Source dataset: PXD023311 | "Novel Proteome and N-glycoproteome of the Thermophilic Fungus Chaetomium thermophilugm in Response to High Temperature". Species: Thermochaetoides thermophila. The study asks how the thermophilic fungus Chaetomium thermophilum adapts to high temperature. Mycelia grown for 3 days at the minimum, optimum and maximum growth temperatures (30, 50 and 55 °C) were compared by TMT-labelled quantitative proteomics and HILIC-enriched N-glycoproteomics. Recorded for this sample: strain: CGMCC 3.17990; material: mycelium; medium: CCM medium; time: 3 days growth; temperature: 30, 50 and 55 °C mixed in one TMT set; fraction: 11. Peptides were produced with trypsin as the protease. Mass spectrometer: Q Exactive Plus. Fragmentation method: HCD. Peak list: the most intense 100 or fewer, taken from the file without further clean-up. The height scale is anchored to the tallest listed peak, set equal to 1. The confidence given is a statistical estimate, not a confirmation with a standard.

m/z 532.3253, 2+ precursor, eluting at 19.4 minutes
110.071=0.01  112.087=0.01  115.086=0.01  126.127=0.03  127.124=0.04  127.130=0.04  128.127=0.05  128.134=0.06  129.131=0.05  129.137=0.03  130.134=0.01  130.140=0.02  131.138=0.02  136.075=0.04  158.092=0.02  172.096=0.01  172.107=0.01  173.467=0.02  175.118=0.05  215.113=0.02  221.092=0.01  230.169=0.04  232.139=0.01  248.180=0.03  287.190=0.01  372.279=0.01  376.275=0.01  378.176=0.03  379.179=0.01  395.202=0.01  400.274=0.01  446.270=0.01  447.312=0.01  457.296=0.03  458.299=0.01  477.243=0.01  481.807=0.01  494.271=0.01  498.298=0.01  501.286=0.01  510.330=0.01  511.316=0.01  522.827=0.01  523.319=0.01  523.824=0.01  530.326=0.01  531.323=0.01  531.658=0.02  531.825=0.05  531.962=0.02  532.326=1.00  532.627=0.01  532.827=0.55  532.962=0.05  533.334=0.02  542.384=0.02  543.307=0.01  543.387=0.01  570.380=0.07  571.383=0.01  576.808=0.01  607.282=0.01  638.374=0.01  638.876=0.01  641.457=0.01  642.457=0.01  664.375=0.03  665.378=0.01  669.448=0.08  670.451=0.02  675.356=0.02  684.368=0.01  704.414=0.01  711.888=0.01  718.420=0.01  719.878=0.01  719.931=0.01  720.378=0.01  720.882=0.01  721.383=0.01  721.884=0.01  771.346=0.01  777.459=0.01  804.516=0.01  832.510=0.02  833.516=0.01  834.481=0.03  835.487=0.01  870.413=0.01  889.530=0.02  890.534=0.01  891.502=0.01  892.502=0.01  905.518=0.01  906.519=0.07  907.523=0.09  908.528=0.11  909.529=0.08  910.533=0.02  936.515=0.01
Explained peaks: y1 175.12; y2 232.14; y3 395.20; y4 494.27; y6 664.38; y7 777.46; b1 287.19; b2 400.27; b3 457.30; b4 570.38; b5 669.45; b6 832.51; b7 889.53; y1-NH3 158.09; y2-NH3 215.11; y3-NH3 378.18; y4-NH3 477.24; a2 372.28; a4 542.38; a5 641.46; a6 804.52; parent-H2O++ 523.32; parent++ 532.33; internal-YG 221.09; imm(R-NH3) 112.09; imm(Y) 136.08; whole tag 230.17; reporter ion 126.13; reporter ion 127.12; reporter ion 127.13; reporter ion 128.13; reporter ion 128.13; reporter ion 129.13; reporter ion 129.14; reporter ion 130.13; reporter ion 130.14; reporter ion 131.14; y3-NH3 M+1 379.18; b3 M+1 458.30; parent-H2O++ M+1 523.82; parent++ M+1 532.83; parent++ M+2 533.33; a4 M+1 543.39; b4 M+1 571.38; a5 M+1 642.46; y6 M+1 665.38; b5 M+1 670.45; b6 M+1 833.52; b7 M+1 890.53
Call: (tmt)-GIGIVYGR
How sure: secure, 99%
PTMs: a TMT 6/10/11-plex tag on the N-terminus
Molecular formula: C46[13C]4H83N12[15N]O12
Share of listed intensity explained: 76%
Cleavages seen: 7 of 7
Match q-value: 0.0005
From protein: Glycogen [starch] synthase (CTHT_0028430, G0S7Q3)
Position in protein: 87-94